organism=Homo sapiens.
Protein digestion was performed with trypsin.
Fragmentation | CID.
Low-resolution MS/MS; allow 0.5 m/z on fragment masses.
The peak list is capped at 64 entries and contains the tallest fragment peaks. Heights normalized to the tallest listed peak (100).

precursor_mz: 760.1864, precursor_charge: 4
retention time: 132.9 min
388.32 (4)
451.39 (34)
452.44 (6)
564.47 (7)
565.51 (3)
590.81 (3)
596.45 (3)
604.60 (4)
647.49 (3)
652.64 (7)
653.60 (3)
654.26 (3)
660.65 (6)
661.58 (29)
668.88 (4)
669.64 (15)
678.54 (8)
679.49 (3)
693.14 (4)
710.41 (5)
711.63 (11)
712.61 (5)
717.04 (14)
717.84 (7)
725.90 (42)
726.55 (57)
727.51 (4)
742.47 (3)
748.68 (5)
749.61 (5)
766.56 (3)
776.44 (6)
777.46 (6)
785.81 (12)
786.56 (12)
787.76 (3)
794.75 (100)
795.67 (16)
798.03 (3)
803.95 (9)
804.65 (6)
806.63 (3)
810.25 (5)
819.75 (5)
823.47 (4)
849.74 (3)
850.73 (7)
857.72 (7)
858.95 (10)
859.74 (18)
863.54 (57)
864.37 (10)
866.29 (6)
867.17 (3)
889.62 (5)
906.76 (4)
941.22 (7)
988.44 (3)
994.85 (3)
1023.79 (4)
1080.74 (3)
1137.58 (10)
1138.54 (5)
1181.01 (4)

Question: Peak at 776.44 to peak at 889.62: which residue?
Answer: The spacing comes out at 113.18. That corresponds to leucine or isoleucine (L/I), residue mass 113.08.

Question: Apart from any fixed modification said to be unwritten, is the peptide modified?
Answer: The answer is yes: a TMTpro tag on K9 and a TMTpro tag on K22.

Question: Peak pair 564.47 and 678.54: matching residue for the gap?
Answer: Peak-to-peak difference 114.07; matches asparagine (N), residue mass 114.04.

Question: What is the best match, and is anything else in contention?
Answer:
* ISELDAFLK[+304.2071]EPALNEANLSNLK[+304.2071] (99%)

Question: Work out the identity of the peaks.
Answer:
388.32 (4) [?]
451.39 (34) [y(1)]
452.44 (6) [y(1) 13C]
564.47 (7) [y(2)]
565.51 (3) [y(2) 13C]
590.81 (3) [?]
596.45 (3) [?]
604.60 (4) [?]
647.49 (3) [?]
652.64 (7) [?]
653.60 (3) [?]
654.26 (3) [?]
660.65 (6) [?]
661.58 (29) [b(9)^2 or y(3)-NH3]
668.88 (4) [?]
669.64 (15) [?]
678.54 (8) [y(3)]
679.49 (3) [y(3) 13C]
693.14 (4) [?]
710.41 (5) [?]
711.63 (11) [?]
712.61 (5) [?]
717.04 (14) [b(10)-H2O^2 or y(14)^3]
717.84 (7) [?]
725.90 (42) [b(10)^2]
726.55 (57) [?]
727.51 (4) [?]
742.47 (3) [?]
748.68 (5) [?]
749.61 (5) [?]
766.56 (3) [?]
776.44 (6) [b(7)]
777.46 (6) [?]
785.81 (12) [y(12)-H2O^2 or y(12)-NH3^2]
786.56 (12) [?]
787.76 (3) [?]
794.75 (100) [y(12)^2]
795.67 (16) [?]
798.03 (3) [?]
803.95 (9) [y(16)^3]
804.65 (6) [?]
806.63 (3) [?]
810.25 (5) [?]
819.75 (5) [?]
823.47 (4) [?]
849.74 (3) [?]
850.73 (7) [?]
857.72 (7) [?]
858.95 (10) [y(13)^2]
859.74 (18) [?]
863.54 (57) [?]
864.37 (10) [?]
866.29 (6) [?]
867.17 (3) [?]
889.62 (5) [b(8)]
906.76 (4) [?]
941.22 (7) [?]
988.44 (3) [?]
994.85 (3) [?]
1023.79 (4) [b(16)^2]
1080.74 (3) [b(17)^2]
1137.58 (10) [b(18)^2]
1138.54 (5) [?]
1181.01 (4) [?]

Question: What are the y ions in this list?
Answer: y1, y2, y3, y12, y13 and y16.

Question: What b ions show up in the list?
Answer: b7, b8, b10, b16, b17 and b18.

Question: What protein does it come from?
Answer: Proteasome activator complex subunit 1 (PSME1, Q06323), residues 37 to 58.